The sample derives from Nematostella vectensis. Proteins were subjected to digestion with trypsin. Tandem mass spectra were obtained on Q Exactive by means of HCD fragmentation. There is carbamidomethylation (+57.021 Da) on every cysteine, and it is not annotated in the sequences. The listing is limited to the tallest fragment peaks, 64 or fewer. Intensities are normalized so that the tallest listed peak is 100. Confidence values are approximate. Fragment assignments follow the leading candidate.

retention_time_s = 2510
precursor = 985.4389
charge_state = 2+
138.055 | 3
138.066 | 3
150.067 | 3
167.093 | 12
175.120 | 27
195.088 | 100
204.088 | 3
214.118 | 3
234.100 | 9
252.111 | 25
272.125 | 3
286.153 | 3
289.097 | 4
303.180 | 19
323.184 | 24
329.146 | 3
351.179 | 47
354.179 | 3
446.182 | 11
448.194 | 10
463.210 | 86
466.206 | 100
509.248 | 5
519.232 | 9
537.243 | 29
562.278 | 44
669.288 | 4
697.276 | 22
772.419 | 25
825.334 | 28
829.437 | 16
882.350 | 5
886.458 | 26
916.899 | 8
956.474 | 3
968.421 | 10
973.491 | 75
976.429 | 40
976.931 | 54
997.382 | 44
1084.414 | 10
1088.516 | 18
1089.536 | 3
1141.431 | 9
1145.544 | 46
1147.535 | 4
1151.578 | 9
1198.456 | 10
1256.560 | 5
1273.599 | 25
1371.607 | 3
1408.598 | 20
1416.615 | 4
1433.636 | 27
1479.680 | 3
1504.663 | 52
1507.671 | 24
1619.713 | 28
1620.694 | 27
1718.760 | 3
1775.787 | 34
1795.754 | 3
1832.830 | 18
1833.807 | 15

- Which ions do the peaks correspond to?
  y1 +R: 175.120
y2 +Q: 303.180
y3 +C: 463.210
y4 +V: 562.278
y6 +PI: 772.419
y7 +G: 829.437
y8 +G: 886.458
y9 +S: 973.491
y10 +D: 1088.516
y11 +G: 1145.544
y12 +Q: 1273.599
y13 +C: 1433.636
y14 +A: 1504.663
y15 +D: 1619.713
y16 +V: 1718.760
y17 +G: 1775.787
y18++ +G: 916.899
b2 +HG: 195.088
b3 +G: 252.111
b4 +V: 351.179
b5 +D: 466.206
b6 +A: 537.243
b7 +C: 697.276
b8 +Q: 825.334
b9 +G: 882.350
b10 +D: 997.382
b11 +S: 1084.414
b12 +G: 1141.431
b13 +G: 1198.456
b15 +PI: 1408.598
b16 +V: 1507.671
b18 +CQ: 1795.754
y2-NH3: 286.153
y3-NH3: 446.182
y9-NH3: 956.474
y12-NH3: 1256.560
y13-NH3: 1416.615
b3-H2O: 234.100
b5-H2O: 448.194
b6-H2O: 519.232
a2: 167.093
a4: 323.184
a6: 509.248
precursor-H2O++: 976.429
precursor-NH3++: 976.931
int GGV: 214.118
int GVD: 272.125
int CQ: 289.097
int GGVD: 329.146

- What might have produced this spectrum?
  HGGVDACQGDSGGPIVCQR
Reliability: very high, 99%

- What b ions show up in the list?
  b2, b3, b4, b5, b6, b7, b8, b9, b10, b11, b12, b13, b15, b16 and b18.

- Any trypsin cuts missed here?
  Zero.

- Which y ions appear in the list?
  y1, y2, y3, y4, y6, y7, y8, y9, y10, y11, y12, y13, y14, y15, y16, y17 and y18.

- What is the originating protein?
  Peptidase S1 domain-containing protein (NEMVEDRAFT_v1g124911, A7SNJ9), residues 177 to 195.